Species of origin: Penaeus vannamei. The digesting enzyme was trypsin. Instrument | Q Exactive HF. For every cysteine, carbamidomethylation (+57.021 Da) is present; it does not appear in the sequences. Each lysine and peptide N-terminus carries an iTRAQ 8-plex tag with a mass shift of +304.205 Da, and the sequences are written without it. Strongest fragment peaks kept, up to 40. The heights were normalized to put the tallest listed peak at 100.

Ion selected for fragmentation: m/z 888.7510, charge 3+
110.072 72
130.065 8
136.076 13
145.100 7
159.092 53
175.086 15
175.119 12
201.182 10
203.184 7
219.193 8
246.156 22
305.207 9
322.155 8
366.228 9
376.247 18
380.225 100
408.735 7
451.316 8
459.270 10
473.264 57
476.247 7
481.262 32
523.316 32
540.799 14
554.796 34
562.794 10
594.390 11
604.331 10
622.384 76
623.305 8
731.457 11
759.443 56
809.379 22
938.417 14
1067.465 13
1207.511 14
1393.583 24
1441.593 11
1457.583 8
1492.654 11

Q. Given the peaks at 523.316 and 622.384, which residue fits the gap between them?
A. The observed gap, 99.068, agrees with the residue mass of valine (V), 99.068.

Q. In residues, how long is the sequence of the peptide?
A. It has 20 residues.

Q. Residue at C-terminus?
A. That is arginine (R).

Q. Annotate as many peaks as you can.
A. 380.23 b(4)++; 622.38 b(3); 110.07 imm. H; 473.26 b(5)++; 759.44 b(4); 159.09 imm. W; 554.80 b(6)++; 523.32 b(2); 1393.58 y(13)-CH4SO; 809.38 y(7); 246.16 y(2); 376.25 b(1); 938.42 y(8); 1207.51 y(11)-CH4SO; 136.08 imm. Y; 1067.47 y(9); 175.12 y(1); 1492.65 y(14)-CH4SO; 594.39 a(3); 604.33 b(7)++; 1457.58 y(13); 623.31 y(5); 476.25 y(4)

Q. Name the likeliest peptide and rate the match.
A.
#1 AFVHWYVGEGM[Oxidation]EEGEFTEAR (99%)

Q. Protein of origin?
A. Tubulin alpha chain (C7M84_012671, A0A3R7PK45), residues 403 to 422; number of other genes with the same peptide: 3.

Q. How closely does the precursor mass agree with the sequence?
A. +1.6 ppm, based on a calculated m/z of 888.7496.

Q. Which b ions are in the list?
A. b1, b2, b3, b4, b5, b6 and b7.